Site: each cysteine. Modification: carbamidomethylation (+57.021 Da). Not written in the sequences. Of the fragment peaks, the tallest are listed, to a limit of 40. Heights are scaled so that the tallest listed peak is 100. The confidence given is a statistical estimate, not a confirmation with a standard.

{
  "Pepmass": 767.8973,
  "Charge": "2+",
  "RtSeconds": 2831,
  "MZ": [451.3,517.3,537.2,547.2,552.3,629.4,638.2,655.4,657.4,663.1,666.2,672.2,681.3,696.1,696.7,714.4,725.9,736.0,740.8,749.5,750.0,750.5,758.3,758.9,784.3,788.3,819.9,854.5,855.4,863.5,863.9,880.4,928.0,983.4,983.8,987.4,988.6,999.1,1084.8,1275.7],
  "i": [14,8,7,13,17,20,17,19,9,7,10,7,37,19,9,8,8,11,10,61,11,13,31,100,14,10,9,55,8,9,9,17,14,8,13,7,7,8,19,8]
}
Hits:
- ANAGHTEPGAGLAGALK [90%]
Modified residues: none
Monoisotopic mass: 1533.7900 Da
Bonds covered: 5 of 16
Observed mass: 1533.780 Da
Order taken from the database: A1-H5, P8-A10, G11-A15, L16-K17
Annotated peaks: b5 451.3, b6 552.3, y7 629.4, b7 681.3, precursor-H2O²⁺ 758.9, y10 854.5, y10+i 855.4, b15 1275.7

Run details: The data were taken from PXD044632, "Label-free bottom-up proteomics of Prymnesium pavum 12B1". The origin of the sample is Prymnesium parvum. Sample details: strain: 12B1; material: lyophilized cell pellet; extract: tryptic peptides (urea/SDS lysate). Protein digestion was performed with trypsin. Run on Orbitrap Fusion, fragmented with CID. Fragments were measured at unit resolution, so match them within 0.5 m/z.